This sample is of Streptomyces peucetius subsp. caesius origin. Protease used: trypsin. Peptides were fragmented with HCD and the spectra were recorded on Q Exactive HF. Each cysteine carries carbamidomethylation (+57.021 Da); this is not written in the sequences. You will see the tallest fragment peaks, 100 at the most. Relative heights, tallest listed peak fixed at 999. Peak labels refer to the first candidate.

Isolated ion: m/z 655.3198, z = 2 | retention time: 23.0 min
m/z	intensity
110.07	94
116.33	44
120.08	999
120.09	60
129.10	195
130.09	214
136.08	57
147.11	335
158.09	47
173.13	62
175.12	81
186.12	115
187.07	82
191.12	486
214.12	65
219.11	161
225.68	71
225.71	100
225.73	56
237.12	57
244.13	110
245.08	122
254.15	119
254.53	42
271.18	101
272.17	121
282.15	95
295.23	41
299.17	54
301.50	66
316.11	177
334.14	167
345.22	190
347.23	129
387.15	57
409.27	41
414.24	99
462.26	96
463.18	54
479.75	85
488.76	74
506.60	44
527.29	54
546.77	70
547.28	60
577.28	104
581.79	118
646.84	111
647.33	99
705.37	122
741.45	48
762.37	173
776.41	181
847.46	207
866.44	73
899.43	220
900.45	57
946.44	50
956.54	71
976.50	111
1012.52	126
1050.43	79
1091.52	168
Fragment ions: 120.08 [Imm-F] | 129.10 [y1-18] | 130.09 [y1-17] | 147.11 [y1] | 187.07 [int AD] | 191.12 [a2] | 219.11 [b2] | 244.13 [int KD] | 245.08 [int DE] | 271.18 [int AAK] | 316.11 [int ADE] | 334.14 [b3] | 347.23 [y3] | 387.15 [int ADEA] | 462.26 [y4] | 463.18 [b4] | 479.75 [y9-18^2] | 488.76 [y9^2] | 577.28 [y5] | 581.79 [y11^2] | 705.37 [y6] | 776.41 [y7] | 847.46 [y8] | 976.50 [y9] | 1050.43 [b10] | 1091.52 [y10]
Proposed peptide: FADEAAKDDSIK (prob. 0.99)
Elemental formula: C56H88N14O22
Precursor mass error: +4.0 ppm
Bond coverage: 11 of 11
Order not shown by the fragments: none